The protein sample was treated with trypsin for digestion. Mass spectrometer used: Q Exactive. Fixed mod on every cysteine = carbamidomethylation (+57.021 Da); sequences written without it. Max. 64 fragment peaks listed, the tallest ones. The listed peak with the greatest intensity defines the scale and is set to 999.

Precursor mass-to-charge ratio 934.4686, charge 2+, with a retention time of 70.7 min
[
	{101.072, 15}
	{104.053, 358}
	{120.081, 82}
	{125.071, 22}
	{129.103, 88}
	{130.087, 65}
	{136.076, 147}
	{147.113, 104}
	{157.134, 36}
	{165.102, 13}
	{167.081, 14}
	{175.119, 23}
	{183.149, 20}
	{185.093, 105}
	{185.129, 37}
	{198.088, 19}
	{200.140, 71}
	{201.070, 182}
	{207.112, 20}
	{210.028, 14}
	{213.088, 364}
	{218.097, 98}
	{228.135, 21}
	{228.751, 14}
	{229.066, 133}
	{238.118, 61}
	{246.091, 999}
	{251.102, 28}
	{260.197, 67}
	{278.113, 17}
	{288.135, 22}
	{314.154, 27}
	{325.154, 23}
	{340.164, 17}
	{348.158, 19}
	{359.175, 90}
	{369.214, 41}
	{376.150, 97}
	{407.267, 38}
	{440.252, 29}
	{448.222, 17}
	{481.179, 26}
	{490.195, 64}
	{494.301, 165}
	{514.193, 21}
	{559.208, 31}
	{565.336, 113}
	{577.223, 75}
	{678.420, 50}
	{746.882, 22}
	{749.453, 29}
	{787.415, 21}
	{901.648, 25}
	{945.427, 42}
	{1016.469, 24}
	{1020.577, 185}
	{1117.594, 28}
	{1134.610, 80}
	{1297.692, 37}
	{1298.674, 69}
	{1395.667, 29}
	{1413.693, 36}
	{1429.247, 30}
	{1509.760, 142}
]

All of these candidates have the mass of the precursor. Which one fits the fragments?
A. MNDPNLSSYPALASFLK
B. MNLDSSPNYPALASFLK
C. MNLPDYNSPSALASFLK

MNLPDYNSPSALASFLK, choice C. A count of matched b and y ions gives 8 for A, 10 for B and 13 for C.

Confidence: secure, 99%
Ion assignments: 147.113 y1+ | 260.197 y2+ | 407.267 y3+ | 494.301 y4+ | 565.336 y5+ | 678.420 y6+ | 749.453 y7+ | 1020.577 y10+ | 1134.610 y11+ | 1297.692 y12+ | 1509.760 y14+ | 246.091 b2+ | 359.175 b3+ | 129.103 y1-H2O+ | 130.087 y1-NH3+ | 1117.594 y11-NH3+ | 229.066 b2-NH3+ | 218.097 a2+ | 157.134 int(AL-CO) | 167.081 int(SP-H2O) | 185.093 int(SP) | 185.129 int(AL) | 200.140 int(NL-CO) | 213.088 int(PD) | 228.135 int(NL) | 278.113 int(YN) | 369.214 int(PSAL) | 376.150 int(PDY) | 440.252 int(PSALA) | 490.195 int(PDYN) | 577.223 int(PDYNS) | 104.053 M immonium | 120.081 F immonium | 136.076 Y immonium